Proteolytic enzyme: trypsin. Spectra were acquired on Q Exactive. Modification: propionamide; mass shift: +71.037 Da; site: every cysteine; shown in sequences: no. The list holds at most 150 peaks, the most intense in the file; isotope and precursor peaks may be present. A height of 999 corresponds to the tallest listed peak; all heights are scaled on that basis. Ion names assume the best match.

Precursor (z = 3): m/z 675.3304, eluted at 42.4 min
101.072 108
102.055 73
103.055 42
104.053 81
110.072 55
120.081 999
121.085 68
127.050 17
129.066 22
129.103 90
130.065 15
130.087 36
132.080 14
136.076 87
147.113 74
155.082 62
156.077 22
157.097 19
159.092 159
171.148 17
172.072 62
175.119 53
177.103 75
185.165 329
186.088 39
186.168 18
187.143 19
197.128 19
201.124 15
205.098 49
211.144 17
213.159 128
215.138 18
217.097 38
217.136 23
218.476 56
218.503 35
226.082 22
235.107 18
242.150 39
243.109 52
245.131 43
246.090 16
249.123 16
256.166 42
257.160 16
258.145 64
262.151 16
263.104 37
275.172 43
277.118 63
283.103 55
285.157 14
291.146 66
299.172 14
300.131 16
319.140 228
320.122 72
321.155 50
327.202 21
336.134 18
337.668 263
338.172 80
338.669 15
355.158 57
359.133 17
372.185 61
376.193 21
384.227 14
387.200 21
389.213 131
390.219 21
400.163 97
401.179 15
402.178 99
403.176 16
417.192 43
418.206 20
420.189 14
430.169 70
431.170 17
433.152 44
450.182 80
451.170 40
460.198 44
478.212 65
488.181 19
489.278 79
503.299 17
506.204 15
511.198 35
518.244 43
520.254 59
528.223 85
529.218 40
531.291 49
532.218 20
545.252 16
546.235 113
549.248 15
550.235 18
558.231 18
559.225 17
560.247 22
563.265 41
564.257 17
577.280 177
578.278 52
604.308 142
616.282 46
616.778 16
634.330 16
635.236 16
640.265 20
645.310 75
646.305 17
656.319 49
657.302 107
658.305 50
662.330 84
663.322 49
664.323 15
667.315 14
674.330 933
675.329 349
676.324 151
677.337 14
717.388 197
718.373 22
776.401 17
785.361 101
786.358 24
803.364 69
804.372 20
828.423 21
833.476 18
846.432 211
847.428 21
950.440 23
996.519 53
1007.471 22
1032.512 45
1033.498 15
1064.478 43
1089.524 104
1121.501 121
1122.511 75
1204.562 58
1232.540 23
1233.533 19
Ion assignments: Q immonium 101.072; E immonium 102.055; M immonium 104.053; F immonium 120.081; F immonium iso1 121.085; y1-H2O 129.103; y1-NH3 130.087; y1 147.113; int. PG 155.082; int. NG 172.072; int. GF-CO 177.103; a2 185.165; int. QG 186.088; a2 iso1 186.168; int. GF 205.098; b2 213.159; int. MI-CO 217.136; int. IQ 242.150; int. NQ 243.109; int. MI 245.131; int. MN 246.090; int. FE-CO 249.123; y2-H2O 257.160; y2-NH3 258.145; y2 275.172; int. FE 277.118; int. ING 285.157; int. IQG 299.172; int. QGGG 300.131; int. NGF 319.140; b3 327.202; y6 2+ 337.668; y6 2+ iso1 338.172; y3-NH3 372.185; b4 384.227; y3 389.213; y3 iso1 390.219; int. PGMN 400.163; int. GMNQ 431.170; int. NGFM 450.182; a5 503.299; y4 520.254; int. PGMNQ 528.223; b5 531.291; y5-NH3 560.247; y5 577.280; y5 iso1 578.278; y12-H2O 2+ 616.282; y12-H2O 2+ iso1 616.778; b6-NH3 645.310; y6-NH3 657.302; y6-NH3 iso1 658.305; b6 662.330; precursor 3+ 675.329; y7-H2O 785.361; y7-H2O iso1 786.358; y7 803.364; y7 iso1 804.372; y8 950.440; y9 1007.471; y10 1064.478; y11 1121.501; y11 iso1 1122.511; y12-NH3 1232.540; y12-NH3 iso1 1233.533
Top candidate: VINGFMIQGGGFEPGMNQK
Reliability: very high, 99%
Next best: nothing close
Modified residues: none
Monoisotopic mass: 2022.9656 Da
Precursor mass error: +1.9 ppm
Matched intensity: 55%
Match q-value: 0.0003
Stretches of unproven order: V1-I2, I7-Q8